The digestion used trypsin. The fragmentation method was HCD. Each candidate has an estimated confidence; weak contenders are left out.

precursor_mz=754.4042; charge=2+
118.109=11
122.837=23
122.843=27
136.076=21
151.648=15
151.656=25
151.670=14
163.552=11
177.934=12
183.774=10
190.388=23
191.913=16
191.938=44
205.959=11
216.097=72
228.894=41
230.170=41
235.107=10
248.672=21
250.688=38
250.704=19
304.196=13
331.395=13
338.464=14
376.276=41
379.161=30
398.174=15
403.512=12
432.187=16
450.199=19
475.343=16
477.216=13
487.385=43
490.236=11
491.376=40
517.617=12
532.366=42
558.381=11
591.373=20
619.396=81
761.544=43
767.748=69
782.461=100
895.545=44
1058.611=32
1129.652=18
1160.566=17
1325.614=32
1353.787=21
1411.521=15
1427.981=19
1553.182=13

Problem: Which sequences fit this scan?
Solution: SQYAYLYSGVK[+229.1629], 99%

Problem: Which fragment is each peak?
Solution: 376.276 y1; 475.343 y2; 532.366 y3; 619.396 y4; 782.461 y5; 895.545 y6; 1058.611 y7; 1129.652 y8; 216.097 b2; 379.161 b3; 450.199 b4; 432.187 b4-H2O; 398.174 int YAY; 136.076 imm(Y); 230.170 whole tag

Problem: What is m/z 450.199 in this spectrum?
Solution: That's b4 at m/z 450.199, in other words the first 4 residues (SQYA), charge 1+.

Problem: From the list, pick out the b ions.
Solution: b2, b3 and b4.

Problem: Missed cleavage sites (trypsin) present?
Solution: Missed sites: 0.

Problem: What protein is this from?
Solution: Peptide ABC transporter substrate-binding protein (BWR10_09865, A0A853J5K3), residues 126 to 136 (shared; other genes: 1).